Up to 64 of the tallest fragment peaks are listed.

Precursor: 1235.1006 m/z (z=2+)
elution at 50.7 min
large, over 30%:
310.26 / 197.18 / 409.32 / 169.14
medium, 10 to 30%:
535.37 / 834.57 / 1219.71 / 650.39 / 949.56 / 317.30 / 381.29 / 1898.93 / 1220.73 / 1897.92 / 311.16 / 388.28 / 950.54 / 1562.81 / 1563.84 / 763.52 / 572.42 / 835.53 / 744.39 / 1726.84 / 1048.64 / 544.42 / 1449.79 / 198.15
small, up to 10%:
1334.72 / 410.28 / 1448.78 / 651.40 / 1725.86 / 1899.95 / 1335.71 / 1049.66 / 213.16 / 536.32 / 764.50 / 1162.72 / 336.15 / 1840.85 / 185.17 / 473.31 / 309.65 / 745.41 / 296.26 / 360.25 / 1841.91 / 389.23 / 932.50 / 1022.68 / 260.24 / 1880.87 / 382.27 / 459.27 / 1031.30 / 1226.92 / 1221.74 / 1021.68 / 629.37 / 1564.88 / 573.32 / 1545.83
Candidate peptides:
#1 PVIVYGDYNNDGNVDALDFAGLK	almost certain, 99%
Modifications: none
Chemical formula: C111H165N27O37
Calculated mass: 2468.1860 Da
Mass error: +0.3 ppm
Explained intensity: 88%
Backbone bonds with an ion: 20 of 22
Taxon: Ruminiclostridium cellulolyticum
Specificity: one end was not made by the enzyme
Annotation: 260.24 (y2+), 317.30 (y3+), 388.28 (y4+), 535.37 (y5+), 650.39 (y6+), 763.52 (y7+), 834.57 (y8+), 949.56 (y9+), 1048.64 (y10+), 1162.72 (y11+), 1219.71 (y12+), 1334.72 (y13+), 1448.78 (y14+), 1562.81 (y15+), 1725.86 (y16+), 1840.85 (y17+), 1897.92 (y18+), 1031.30 (y19++), 197.18 (b2+), 310.26 (b3+), 409.32 (b4+), 572.42 (b5+), 629.37 (b6+), 744.39 (b7+), 1021.68 (b9+), 932.50 (y9-NH3+), 1545.83 (y15-NH3+), 1880.87 (y18-NH3+), 169.14 (a2+), 381.29 (a4+), 544.42 (a5+), 389.23 (y4+ iso1), 410.28 (b4+ iso1), 536.32 (y5+ iso1), 573.32 (b5+ iso1), 651.40 (y6+ iso1), 764.50 (y7+ iso1), 835.53 (y8+ iso1), 950.54 (y9+ iso1), 1049.66 (y10+ iso1), 1220.73 (y12+ iso1), 1335.71 (y13+ iso1), 1449.79 (y14+ iso1), 1563.84 (y15+ iso1), 1726.84 (y16+ iso1), 1841.91 (y17+ iso1), 1898.93 (y18+ iso1)

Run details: Sample conditions: organism: Ruminiclostridium cellulolyticum + Desulfovibrio vulgaris + Methanospirillum hungatei + Methanosaeta concilii; strain: H10 + Hildenborough + JF-1 + GP6; material: cells (quad-culture cell pellet); medium: modified VM medium with 10 g/L cellulose. Proteolysis was carried out with trypsin. Peptides were fragmented with HCD and the spectra were recorded on LTQ Orbitrap Elite. MS2 resolution: low (0.5 m/z tolerance).